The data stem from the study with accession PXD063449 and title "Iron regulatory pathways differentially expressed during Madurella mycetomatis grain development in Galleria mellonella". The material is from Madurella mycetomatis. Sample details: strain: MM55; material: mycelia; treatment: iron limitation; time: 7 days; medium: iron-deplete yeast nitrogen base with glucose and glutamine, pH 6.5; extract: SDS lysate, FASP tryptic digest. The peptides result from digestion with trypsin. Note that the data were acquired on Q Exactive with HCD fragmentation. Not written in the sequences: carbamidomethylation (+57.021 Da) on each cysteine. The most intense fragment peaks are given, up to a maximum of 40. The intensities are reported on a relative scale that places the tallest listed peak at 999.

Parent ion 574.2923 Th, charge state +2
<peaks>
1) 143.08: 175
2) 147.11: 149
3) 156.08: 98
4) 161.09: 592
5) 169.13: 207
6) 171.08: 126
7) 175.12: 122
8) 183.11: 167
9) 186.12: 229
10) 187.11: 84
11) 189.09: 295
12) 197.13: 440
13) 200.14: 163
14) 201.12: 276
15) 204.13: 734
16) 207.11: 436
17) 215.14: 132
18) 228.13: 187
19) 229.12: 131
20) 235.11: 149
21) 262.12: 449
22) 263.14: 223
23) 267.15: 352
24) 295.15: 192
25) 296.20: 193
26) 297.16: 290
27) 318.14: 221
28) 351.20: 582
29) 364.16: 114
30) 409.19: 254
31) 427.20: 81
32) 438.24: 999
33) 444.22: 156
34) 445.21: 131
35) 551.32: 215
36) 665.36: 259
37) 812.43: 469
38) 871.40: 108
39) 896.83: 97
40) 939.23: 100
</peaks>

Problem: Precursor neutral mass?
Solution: 1146.570 Da, from (m/z − 1.00728) × 2.

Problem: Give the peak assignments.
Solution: y(1) 147.11, y(2) 204.13, y(3) 351.20, y(4) 438.24, y(5) 551.32, y(6) 665.36, y(7) 812.43, b(2) 189.09, y(2)-H2O 186.12, y(2)-NH3 187.11, b(2)-H2O 171.08, b(3)-H2O 318.14, a(2) 161.09, int(IS-H2O) 183.11, int(NI-CO) 200.14, int(IS) 201.12, int(SF-CO) 207.11, int(NI) 228.13, int(SF) 235.11, int(FN) 262.12, int(FF-CO) 267.15, int(FF) 295.15, int(FFN) 409.19

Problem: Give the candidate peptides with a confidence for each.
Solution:
- TSFFNISFGK (very high, 99%)